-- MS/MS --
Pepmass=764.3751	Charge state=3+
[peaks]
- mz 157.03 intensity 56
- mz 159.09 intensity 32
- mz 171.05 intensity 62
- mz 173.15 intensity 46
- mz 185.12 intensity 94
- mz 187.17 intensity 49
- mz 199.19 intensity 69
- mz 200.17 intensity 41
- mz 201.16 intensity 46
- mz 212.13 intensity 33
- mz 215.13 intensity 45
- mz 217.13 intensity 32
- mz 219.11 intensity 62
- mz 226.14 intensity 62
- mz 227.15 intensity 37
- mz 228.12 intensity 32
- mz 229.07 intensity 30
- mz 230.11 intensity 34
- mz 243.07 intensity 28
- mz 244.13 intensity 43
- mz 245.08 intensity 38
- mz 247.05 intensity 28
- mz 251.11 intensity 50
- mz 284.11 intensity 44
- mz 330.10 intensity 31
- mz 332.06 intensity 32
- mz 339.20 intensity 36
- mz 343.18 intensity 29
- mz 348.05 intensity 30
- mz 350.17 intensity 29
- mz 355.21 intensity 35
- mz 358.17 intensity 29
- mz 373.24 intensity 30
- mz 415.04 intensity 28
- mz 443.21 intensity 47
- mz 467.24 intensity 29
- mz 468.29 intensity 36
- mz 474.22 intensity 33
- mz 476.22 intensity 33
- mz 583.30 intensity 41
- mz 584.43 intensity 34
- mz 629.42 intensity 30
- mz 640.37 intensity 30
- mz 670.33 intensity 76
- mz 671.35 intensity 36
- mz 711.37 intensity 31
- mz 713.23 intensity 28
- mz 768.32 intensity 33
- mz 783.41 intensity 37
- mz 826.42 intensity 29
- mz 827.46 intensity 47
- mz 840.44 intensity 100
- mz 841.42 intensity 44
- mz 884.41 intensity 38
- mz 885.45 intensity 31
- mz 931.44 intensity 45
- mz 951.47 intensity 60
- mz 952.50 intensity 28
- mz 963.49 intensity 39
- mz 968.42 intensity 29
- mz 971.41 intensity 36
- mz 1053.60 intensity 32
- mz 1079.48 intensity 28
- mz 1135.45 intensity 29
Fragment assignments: 840.44 = y8 | 670.33 = y6 | 219.11 = a2 | 226.14 = y2 | 443.21 = b4-H2O | 931.44 = b8 | 841.42 = y8 isotope | 583.30 = y5 | 783.41 = y7 | 339.20 = y3 | 468.29 = y4 | 671.35 = y6 isotope | 768.32 = b7 | 711.37 = b6 | 330.10 = b3-H2O | 348.05 = b3 | 1135.45 = b10 | 968.42 = y9 | 1079.48 = y20-H2O++ | 247.05 = b2
Candidate: DMTLIHGYFGSTQGLSDELAK[+8.0142]
Estimated probability: 99%
Other possibilities: n/a
Mods: a heavy SILAC label on K21
Chemical formula: C94[13C]6H155N23[15N]2O34S
Monoisotopic mass: 2290.1031 Da
Mass error: +0.2 ppm
Intensity explained: 34%
Bond coverage: 14 of 20
Protein's organism: Homo sapiens
Measured neutral mass: 2290.103 Da

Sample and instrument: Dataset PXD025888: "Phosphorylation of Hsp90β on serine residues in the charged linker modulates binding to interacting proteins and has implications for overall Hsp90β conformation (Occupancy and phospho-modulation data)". The sample was prepared from Homo sapiens. The measurements were made on Orbitrap Fusion. Fragment m/z values are accurate only to about 0.5.